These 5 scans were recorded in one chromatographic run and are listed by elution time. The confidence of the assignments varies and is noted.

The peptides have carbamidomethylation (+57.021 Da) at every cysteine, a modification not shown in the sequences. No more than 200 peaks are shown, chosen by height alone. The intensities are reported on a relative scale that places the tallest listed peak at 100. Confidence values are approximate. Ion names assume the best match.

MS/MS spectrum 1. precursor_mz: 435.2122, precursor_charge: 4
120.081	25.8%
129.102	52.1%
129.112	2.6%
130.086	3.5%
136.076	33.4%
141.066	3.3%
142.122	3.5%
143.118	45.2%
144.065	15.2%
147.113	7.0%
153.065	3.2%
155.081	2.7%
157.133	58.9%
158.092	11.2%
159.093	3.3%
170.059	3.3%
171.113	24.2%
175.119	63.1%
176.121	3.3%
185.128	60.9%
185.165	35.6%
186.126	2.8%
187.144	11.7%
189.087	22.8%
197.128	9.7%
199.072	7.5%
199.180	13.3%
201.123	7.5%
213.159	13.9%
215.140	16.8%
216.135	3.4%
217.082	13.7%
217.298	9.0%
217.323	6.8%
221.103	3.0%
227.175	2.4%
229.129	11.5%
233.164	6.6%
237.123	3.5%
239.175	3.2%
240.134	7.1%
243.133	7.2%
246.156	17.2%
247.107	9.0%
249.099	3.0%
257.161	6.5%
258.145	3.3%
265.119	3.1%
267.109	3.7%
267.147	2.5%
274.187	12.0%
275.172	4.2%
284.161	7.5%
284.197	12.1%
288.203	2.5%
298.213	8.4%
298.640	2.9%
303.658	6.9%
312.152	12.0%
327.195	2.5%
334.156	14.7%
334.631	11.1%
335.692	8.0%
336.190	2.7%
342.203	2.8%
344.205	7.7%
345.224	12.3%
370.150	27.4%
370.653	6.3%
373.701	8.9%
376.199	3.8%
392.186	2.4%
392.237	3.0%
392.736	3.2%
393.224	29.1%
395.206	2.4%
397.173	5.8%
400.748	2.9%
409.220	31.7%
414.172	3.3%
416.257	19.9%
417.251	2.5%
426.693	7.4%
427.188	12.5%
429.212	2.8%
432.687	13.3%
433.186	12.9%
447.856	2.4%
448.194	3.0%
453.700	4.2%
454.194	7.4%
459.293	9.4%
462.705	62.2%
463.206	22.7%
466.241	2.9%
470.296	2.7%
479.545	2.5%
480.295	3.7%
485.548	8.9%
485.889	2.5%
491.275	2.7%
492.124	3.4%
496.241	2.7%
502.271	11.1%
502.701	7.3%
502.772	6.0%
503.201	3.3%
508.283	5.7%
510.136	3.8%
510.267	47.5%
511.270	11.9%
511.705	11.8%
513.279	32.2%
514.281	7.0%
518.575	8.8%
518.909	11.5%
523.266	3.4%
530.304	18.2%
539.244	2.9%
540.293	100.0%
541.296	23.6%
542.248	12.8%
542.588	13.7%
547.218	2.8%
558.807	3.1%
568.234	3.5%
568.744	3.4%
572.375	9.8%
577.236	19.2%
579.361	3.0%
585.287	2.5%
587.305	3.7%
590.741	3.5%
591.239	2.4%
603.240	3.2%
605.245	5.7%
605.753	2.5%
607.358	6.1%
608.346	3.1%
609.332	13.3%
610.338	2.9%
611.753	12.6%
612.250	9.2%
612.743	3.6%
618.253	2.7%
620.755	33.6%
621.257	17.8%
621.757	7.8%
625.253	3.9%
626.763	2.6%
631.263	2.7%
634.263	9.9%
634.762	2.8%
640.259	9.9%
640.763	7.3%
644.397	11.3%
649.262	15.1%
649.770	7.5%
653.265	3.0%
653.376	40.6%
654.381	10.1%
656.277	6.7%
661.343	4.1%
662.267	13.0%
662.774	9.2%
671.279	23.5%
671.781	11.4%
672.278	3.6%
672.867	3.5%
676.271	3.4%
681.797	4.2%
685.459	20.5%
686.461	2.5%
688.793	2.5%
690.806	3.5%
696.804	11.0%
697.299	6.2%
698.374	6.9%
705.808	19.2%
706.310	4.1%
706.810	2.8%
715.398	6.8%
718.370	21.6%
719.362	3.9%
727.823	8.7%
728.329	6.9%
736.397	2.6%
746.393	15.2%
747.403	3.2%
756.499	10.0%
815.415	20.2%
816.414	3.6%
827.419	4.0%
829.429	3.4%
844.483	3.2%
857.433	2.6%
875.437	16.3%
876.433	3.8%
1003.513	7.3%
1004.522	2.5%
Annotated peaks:
129.112: immonium R
157.133: a_2+
158.092: y_1-NH3+
175.119: y_1+
176.121: y_1+ isotope
185.128: b_2+
257.161: y_2-NH3+
274.187: y_2+
284.197: b_3+
345.224: y_3+
416.257: y_4+
511.705: y_10-NH3++
513.279: y_5-NH3+
514.281: y_5-NH3+ isotope
530.304: y_5+
568.234: y_12-H2O++
577.236: y_12++
611.753: y_13-H2O++
612.250: y_13-H2O++ isotope
620.755: y_13++
621.257: y_13++ isotope
621.757: y_13++ 2nd isotope
661.343: y_6+
671.279: y_14++
671.781: y_14++ isotope
672.278: y_14++ 2nd isotope
718.370: y_7+
727.823: y_15++
728.329: y_15++ isotope
815.415: y_8+
816.414: y_8+ isotope
Candidate: IAVLTSGGDAPGMNAAVR + a calcium ion in place of two protons (+37.947 Da) (site open)
Est. probability: 90%
Source protein: ATP-dependent 6-phosphofructokinase (pfkA, Q8DTX6) | Taxon: Streptococcus mutans | Measured neutral mass: 1736.820 Da

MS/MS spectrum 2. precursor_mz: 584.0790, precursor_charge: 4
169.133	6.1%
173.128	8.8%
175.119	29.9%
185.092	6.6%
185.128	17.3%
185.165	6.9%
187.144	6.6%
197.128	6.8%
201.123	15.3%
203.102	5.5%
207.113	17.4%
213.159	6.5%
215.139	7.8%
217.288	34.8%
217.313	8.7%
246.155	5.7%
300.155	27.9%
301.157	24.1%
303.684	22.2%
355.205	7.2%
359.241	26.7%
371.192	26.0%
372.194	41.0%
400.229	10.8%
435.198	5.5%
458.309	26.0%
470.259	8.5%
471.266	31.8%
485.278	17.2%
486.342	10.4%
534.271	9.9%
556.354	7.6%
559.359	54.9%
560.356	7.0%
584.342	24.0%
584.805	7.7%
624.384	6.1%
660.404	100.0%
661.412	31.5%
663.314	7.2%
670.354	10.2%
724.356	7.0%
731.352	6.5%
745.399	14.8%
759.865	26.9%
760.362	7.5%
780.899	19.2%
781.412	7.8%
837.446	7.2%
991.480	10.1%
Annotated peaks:
175.119: y_1+
246.155: y_2+
359.241: y_3+
458.309: y_4+
556.354: y_11-H2O++
559.359: y_5+
660.404: y_6+
661.412: y_6+ isotope
745.399: b_15++
780.899: b_16++
837.446: b_17++
Candidate: GTIGHVDHGKTTLTAAITTVLAR
Est. probability: 90%
Modifications: none | Share of listed intensity explained: 38% | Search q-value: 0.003 | Source protein: Elongation factor Tu (tuf, P72483) | Taxon: Streptococcus mutans | Measured neutral mass: 2332.287 Da

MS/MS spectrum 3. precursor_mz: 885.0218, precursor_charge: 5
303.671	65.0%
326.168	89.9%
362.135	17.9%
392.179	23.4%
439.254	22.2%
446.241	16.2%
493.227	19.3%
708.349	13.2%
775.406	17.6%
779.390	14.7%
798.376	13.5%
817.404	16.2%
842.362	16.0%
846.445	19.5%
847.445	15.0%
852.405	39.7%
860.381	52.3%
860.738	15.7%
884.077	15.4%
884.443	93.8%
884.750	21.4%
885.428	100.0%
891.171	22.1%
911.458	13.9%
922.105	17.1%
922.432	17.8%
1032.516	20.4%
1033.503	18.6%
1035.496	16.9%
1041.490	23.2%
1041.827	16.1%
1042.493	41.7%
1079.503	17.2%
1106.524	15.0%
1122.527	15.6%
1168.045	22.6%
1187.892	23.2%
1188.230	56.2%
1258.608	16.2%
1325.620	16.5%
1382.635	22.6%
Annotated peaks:
326.168: PVE internal
392.179: b_3+
439.254: PVEL internal
493.227: b_4+
817.404: y_6+
842.362: b_7-H2O+
852.405: y_14++
860.381: b_7+
1035.496: y_8+
1041.490: y_27+++
1041.827: y_27+++ isotope
1106.524: y_9+
1168.045: y_20++
1325.620: y_23++
Candidate: LYDTYGFPVELTEELAEDAGFKIDHQGFQAAM[Oxidation]KEQQER at M+1
Est. probability: 90%
Modifications: oxidation on M32 | Share of listed intensity explained: 34% | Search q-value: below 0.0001 | Source protein: Alanine--tRNA ligase (alaS, Q8CWY0) | Taxon: Streptococcus mutans | Measured neutral mass: 4420.073 Da (M+1 peak)

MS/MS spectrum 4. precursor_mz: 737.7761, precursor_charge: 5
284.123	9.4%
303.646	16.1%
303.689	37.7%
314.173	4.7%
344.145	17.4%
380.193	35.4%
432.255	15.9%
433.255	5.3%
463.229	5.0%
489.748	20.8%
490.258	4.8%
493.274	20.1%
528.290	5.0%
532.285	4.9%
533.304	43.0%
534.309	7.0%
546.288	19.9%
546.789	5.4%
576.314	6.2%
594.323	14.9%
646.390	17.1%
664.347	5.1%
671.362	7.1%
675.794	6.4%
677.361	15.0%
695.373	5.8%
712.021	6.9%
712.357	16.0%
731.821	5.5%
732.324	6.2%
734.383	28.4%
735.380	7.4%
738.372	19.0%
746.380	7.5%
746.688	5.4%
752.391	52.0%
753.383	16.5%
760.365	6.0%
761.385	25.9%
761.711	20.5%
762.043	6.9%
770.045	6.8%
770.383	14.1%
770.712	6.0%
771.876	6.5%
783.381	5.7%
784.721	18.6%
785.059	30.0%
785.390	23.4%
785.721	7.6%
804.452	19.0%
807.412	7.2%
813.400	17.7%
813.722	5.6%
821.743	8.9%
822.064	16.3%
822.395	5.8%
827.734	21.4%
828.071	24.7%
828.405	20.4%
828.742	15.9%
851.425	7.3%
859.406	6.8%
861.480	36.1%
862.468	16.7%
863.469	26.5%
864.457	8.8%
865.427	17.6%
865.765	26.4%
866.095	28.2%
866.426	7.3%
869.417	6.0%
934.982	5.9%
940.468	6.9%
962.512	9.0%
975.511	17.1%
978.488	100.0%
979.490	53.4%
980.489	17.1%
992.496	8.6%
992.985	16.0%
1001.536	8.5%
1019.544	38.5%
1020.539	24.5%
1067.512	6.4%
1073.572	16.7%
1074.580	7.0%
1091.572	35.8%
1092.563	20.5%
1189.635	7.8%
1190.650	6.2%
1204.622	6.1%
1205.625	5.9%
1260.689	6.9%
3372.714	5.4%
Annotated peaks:
284.123: GPE internal
314.173: LEA internal
380.193: b_3+
432.255: y_4+
433.255: y_4+ isotope
489.748: b_9++
493.274: b_4+
533.304: y_5+
534.309: y_5+ isotope
546.288: b_10++
546.789: b_10++ isotope
576.314: b_5-H2O+
594.323: b_5+
646.390: y_6+
671.362: y_15-H2O++
677.361: b_6-H2O+
695.373: b_6+
712.021: y_23+++
712.357: y_23+++ isotope
734.383: parent-NH3^5
752.391: b_7+
784.721: y_25+++
785.059: y_25+++ isotope
785.390: y_25+++ 2nd isotope
785.721: y_25+++ 3rd isotope
804.452: y_8+
827.734: y_26+++
828.071: y_26+++ isotope
828.405: y_26+++ 2nd isotope
828.742: y_26+++ 3rd isotope
861.480: y_9+
865.427: y_27+++
865.765: y_27+++ isotope
866.095: y_27+++ 2nd isotope
866.426: y_27+++ 3rd isotope
962.512: y_10+
978.488: b_9+
979.490: b_9+ isotope
980.489: b_9+ 2nd isotope
1001.536: y_11-H2O+
1019.544: y_11+
1020.539: y_11+ isotope
1067.512: y_23++
1073.572: b_10-H2O+
1074.580: b_10-H2O+ isotope
1091.572: b_10+
1189.635: y_13+
1260.689: y_14+
Candidate: IHELTTGPEILEAFGSHGLDAVVAGIGTGGTITGISR plus a calcium ion in place of two protons (+37.947 Da), site not determined
Est. probability: 90%
Source protein: Cysteine synthase (cysK, A0AAX1JZP6) | Taxon: Streptococcus mutans | Measured neutral mass: 3683.844 Da

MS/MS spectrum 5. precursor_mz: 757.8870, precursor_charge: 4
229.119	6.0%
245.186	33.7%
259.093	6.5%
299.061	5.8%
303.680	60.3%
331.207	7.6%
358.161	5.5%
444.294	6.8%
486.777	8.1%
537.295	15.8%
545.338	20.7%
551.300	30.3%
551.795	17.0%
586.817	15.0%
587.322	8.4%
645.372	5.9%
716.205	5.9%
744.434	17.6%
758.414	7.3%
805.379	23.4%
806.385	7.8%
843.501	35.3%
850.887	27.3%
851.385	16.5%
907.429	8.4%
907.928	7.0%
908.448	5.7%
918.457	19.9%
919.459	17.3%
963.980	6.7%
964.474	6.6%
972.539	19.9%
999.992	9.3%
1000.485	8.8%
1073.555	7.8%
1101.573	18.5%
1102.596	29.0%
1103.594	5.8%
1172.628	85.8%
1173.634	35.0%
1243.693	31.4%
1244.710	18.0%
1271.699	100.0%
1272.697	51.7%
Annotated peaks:
331.207: y_3+
444.294: y_4+
545.338: y_5+
805.379: b_6+
806.385: b_6+ isotope
850.887: y_15++
851.385: y_15++ isotope
907.429: y_16++
907.928: y_16++ isotope
918.457: b_7+
919.459: b_7+ isotope
963.980: y_17++
964.474: y_17++ isotope
Candidate: YRELQDIIAILGMDELSDEEKTLVGR with a sodium ion in place of a proton (+21.982 Da) (unlocalised)
Est. probability: 40%
Measured neutral mass: 3027.519 Da

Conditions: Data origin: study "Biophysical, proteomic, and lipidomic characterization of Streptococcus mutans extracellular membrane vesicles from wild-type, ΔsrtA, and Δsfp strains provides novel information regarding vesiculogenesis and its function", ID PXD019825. Derived from Streptococcus mutans serotype C. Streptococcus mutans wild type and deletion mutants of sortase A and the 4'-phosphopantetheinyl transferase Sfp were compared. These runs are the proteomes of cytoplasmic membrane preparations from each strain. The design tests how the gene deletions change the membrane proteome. The sample: material: cytoplasmic membrane; medium: Terleckyj defined medium; genotype: wild type. The proteins had been digested by trypsin. What were the spectra measured on? Q Exactive HF.